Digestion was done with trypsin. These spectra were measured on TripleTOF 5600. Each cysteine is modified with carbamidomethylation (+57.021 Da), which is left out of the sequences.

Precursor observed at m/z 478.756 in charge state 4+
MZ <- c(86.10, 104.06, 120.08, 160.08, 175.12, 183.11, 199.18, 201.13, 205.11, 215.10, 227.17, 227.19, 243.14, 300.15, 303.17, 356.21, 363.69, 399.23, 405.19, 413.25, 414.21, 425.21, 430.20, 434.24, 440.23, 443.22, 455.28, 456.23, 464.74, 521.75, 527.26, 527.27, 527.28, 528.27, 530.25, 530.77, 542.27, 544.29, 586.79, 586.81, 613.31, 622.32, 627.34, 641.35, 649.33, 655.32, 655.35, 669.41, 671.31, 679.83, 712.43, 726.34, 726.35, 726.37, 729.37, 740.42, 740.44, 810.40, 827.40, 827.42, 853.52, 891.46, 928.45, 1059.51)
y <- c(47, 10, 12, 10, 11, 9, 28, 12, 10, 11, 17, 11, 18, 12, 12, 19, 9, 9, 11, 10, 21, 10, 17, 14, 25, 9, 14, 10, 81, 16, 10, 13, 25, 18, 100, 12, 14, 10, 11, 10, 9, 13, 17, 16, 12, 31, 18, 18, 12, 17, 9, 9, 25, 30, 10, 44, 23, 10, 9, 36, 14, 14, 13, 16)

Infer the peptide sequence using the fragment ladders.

At charge 4+, a precursor m/z of 478.756 gives a neutral mass of 1910.995 Da.

For the y series, read from the C-terminus and start from water plus a proton (19.018):
y2 303.17: +284.15 = possibly Q + R
y3 440.23: +137.06 = H
y4 527.27: +87.04 = S
y5 655.32: +128.05 = Q
y6 726.37: +71.05 = A
y7 827.42: +101.05 = T
y8 928.45: +101.03 = T
Interval from the last y ion to the full peptide (MH+): 983.55 = a gap, left open

b ladder as read from the N-terminus, with a proton (1.007) as the base:
b2 227.17: +226.16 = tentatively L/I + L/I
b3 356.21: +129.04 = E
b4 455.28: +99.07 = V
b? 740.42: +285.14 = possibly E + R, or V + W
b? 853.52: +113.10 = L/I

Given the precursor mass, the b ion at 853.52 and the y ion at 928.45 break bonds that are 131.04 apart: M

Reading, N- to C-terminus: [226.16 Da]EV[285.14 Da]LMTTAQSH[284.15 Da] (unresolved stretches are given as masses). L stands for leucine or isoleucine, which have the same mass.

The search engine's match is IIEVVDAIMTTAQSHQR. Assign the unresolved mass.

The gap of 226.16 is II, calculated 226.168.
The gap of 285.14 is VDA, calculated 285.132.
The gap of 284.15 is QR, calculated 284.160.
Peptide mass: 1910.988 Da (calculated).

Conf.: 99%
Fragment ions:
| m/z | ion |
|---|---|
| 86.10 | Imm-L/I |
| 104.06 | Imm-M |
| 199.18 | a2 |
| 215.10 | internal-VD |
| 227.17 | b2 |
| 243.14 | internal-IE |
| 300.15 | internal-DAI |
| 303.17 | y2 |
| 356.21 | b3 |
| 363.69 | y6++ |
| 399.23 | internal-VDAI |
| 414.21 | y7++ |
| 440.23 | y3 |
| 455.28 | b4 |
| 464.74 | y8++ |
| 521.75 | y9-NH3++ |
| 527.27 | y4 |
| 530.25 | y9++ |
| 586.79 | y10++ |
| 613.31 | y11-H2O++ |
| 622.32 | y11++ |
| 655.32 | y5 |
| 671.31 | y12-NH3++ |
| 679.83 | y12++ |
| 712.43 | a7 |
| 726.37 | y6 |
| 729.37 | y13++ |
| 740.42 | b7 |
| 810.40 | y7-NH3 |
| 827.42 | y7 |
| 853.52 | b8 |
| 891.46 | y16-NH3++ |
| 928.45 | y8 |
| 1059.51 | y9 |